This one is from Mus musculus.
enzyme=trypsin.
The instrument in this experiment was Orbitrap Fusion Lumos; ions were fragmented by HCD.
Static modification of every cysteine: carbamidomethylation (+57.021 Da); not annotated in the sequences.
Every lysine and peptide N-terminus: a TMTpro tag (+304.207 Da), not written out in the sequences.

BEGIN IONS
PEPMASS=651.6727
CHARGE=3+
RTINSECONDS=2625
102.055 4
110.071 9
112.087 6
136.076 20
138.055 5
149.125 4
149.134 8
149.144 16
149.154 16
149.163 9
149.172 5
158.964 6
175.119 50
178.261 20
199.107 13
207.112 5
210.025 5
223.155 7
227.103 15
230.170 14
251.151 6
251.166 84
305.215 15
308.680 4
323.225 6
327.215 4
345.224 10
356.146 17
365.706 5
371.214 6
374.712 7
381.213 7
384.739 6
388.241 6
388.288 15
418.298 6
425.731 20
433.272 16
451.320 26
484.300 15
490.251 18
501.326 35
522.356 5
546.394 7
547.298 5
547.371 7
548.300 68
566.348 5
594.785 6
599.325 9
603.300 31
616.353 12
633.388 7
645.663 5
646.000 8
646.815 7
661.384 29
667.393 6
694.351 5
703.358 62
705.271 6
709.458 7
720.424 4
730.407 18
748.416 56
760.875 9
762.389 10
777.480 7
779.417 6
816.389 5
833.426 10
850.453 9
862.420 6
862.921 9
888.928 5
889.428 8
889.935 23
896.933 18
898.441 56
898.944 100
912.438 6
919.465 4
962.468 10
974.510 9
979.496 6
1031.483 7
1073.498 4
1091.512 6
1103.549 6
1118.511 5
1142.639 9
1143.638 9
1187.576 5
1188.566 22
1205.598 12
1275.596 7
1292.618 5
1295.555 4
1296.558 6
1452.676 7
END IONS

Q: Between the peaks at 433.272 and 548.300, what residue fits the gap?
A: The peaks are 115.028 apart, matching aspartate (D) with residue mass 115.027.

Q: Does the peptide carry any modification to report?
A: No, nothing to report.

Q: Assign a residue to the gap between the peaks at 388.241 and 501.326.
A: The match is leucine or isoleucine (L/I): gap 113.085, residue mass 113.084.

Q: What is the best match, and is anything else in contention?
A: QDLSPEEAYDLGRR - very high, 99%

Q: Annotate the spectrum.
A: E immonium (102.055), R-NH3 immonium (112.087), Y immonium (136.076), y1 (175.119), int(PE-CO) (199.107), int(PE) (227.103), y4++ (251.166), cleaved tag (305.215), y5++ (308.680), int(LGR) (327.215), int(PEE) (356.146), y3-NH3 (371.214), y3 (388.241), y7++ (425.731), b1 (433.272), y4-NH3 (484.300), y8++ (490.251), y4 (501.326), b2 (548.300), y10-NH3++ (594.785), y5-NH3 (599.325), y10++ (603.300), y5 (616.353), a3 (633.388), precursor-H2O+++ (645.663), precursor-NH3+++ (646.000), y11++ (646.815), b3 (661.384), y12-H2O++ (694.351), y12++ (703.358), int(PEEAYD) (705.271), a4 (720.424), b4-H2O (730.407), b4 (748.416), y13++ (760.875), y6-NH3 (762.389), y6 (779.417), y7-NH3 (833.426), y7 (850.453), y8-NH3 (962.468), b6 (974.510), y8 (979.496), y9-NH3 (1091.512), b7 (1103.549), y10-H2O (1187.576), y10-NH3 (1188.566), y10 (1205.598), y11-NH3 (1275.596), y11 (1292.618), b10 (1452.676)

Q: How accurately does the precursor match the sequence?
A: Against the calculated m/z of 651.6714, the error is +2.0 ppm.

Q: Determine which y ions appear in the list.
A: y1, y3, y4, y5, y6, y7, y8, y10, y11, y12 and y13.

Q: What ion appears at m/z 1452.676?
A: Ion: b10. m/z: 1452.676. Corresponds to the first 10 residues (QDLSPEEAYD), charge 1+.